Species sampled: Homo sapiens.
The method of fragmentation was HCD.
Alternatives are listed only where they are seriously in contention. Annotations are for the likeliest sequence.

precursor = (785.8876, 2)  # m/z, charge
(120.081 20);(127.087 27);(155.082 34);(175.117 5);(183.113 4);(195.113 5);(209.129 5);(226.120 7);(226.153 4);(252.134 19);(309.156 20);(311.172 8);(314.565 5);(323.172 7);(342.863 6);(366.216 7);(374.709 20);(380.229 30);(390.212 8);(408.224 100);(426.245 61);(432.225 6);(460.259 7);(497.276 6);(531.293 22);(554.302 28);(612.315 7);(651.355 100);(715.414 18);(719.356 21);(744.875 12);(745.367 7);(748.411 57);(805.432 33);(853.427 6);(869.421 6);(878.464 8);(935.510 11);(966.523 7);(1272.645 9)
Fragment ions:
internal-PG-CO: 127.09
internal-PG: 155.08
y(1): 175.12
internal-PP: 195.11
internal-PGP: 252.13
internal-GPPG: 309.16
internal-PPGA: 323.17
y(8)²⁺: 374.71
y(4): 426.25
y(5): 497.28
y(6): 554.30
y(14)-NH3²⁺: 612.32
y(7): 651.36
y(8): 748.41
y(9): 805.43
Putative peptide: Q[Deamidated]NSSPGPPGPPGAPGPR (low); or QN[Deamidated]SSPGPPGPPGAPGPR (very low)
Measured neutral mass: 1569.761 Da